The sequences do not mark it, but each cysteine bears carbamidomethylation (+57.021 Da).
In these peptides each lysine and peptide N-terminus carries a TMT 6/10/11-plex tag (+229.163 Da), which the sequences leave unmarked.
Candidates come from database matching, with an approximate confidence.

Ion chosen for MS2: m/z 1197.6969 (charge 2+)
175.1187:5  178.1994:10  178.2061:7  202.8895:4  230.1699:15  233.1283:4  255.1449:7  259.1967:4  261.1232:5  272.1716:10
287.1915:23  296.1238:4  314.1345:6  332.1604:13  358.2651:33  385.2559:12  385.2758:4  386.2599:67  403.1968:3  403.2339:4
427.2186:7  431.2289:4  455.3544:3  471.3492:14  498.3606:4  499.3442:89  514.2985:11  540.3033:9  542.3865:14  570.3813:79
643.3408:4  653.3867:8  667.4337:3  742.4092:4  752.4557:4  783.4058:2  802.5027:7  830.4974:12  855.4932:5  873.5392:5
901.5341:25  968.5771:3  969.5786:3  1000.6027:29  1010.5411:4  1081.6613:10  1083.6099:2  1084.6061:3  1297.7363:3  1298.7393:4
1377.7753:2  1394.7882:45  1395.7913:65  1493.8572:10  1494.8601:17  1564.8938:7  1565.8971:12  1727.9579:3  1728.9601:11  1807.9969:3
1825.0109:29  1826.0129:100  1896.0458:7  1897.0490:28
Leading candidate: GVLAPYAVPSELLLVEEIPR
ID confidence: 0.99
Other candidates: none in contention
Modified residues: only the fixed ones
Chemical formula: C109[13C]4H185N24[15N]O31
Calculated mass: 2393.3773 Da
Share of listed intensity explained: 79%
Backbone bonds with an ion: 18 of 19
From protein: Malonate--CoA ligase ACSF3, mitochondrial (Acsf3, Q3URE1)
Location: 537-556
Protein's organism: Mus musculus
Annotation: 175.12 is y1 | 230.17 is intact tag | 233.13 is internal-PY-CO | 255.14 is y2-NH3 | 259.20 is a1 | 261.12 is internal-PY | 272.17 is y2 | 287.19 is b1 | 296.12 is internal-PSE-H2O | 314.13 is internal-PSE | 332.16 is internal-APY | 358.27 is a2 | 385.26 is y3 | 386.26 is b2 | 403.20 is internal-APYA | 427.22 is internal-PSEL | 431.23 is internal-PYAV | 471.35 is a3 | 499.34 is b3 | 514.30 is y4 | 540.30 is internal-PSELL | 542.39 is a4 | 570.38 is b4 | 643.34 is y5 | 653.39 is internal-PSELLL | 667.43 is b5 | 742.41 is y6 | 802.50 is a6 | 830.50 is b6 | 855.49 is y7 | 873.54 is a7 | 901.53 is b7 | 968.58 is y8 | 969.58 is y8 isotope | 1000.60 is b8 | 1081.66 is y9 | 1297.74 is y11 | 1394.79 is y12 | 1395.79 is y12 isotope | 1493.86 is y13 | 1494.86 is y13 isotope | 1564.89 is y14 | 1565.90 is y14 isotope | 1727.96 is y15 | 1808.00 is y16-NH3 | 1825.01 is y16 | 1896.05 is y17

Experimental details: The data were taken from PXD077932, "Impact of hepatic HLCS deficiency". Sample organism: Mus musculus. Experimental condition: run type: fraction series; material: liver; genotype: Hlcs floxed; time: 24 h fasted; tmt mix: eGFP-injected control and iCre-injected Hlcs liver knockout; fraction: 7. The protein sample was treated with trypsin for digestion. Note that the data were acquired on Orbitrap Fusion Lumos with HCD fragmentation.